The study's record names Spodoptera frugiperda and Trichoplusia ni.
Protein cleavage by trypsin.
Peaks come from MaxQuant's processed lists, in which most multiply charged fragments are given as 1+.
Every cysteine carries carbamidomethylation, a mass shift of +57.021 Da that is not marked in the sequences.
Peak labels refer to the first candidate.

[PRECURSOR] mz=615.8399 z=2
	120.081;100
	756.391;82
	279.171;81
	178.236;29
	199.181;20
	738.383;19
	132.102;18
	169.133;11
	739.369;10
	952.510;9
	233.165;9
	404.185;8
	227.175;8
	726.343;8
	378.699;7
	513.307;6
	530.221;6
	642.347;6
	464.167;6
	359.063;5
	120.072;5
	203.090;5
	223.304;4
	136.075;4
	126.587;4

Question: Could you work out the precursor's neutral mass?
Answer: 1229.665 Da = 2 × (m/z − 1.00728).

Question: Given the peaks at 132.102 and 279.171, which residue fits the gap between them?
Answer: Difference 147.069, in line with phenylalanine (F) (residue mass 147.068).

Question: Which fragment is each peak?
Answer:
| m/z | ion |
|---|---|
| 120.081 | imm F |
| 756.391 | b7 |
| 279.171 | y2 |
| 199.181 | a2 |
| 738.383 | b7-H2O |
| 132.102 | y1 |
| 739.369 | b7-NH3 |
| 952.510 | b9 |
| 227.175 | b2 |
| 513.307 | b5 |
| 642.347 | b6 |

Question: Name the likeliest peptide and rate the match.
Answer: LLTGQENPVFI
Reliability: 0.99

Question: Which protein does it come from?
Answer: Uncharacterized protein LOC118269460 isoform X1 (LOC118269460, A0A9R0DWK4, Spodoptera frugiperda), residues 1181 to 1191; the same sequence is also encoded elsewhere (other genes: 1).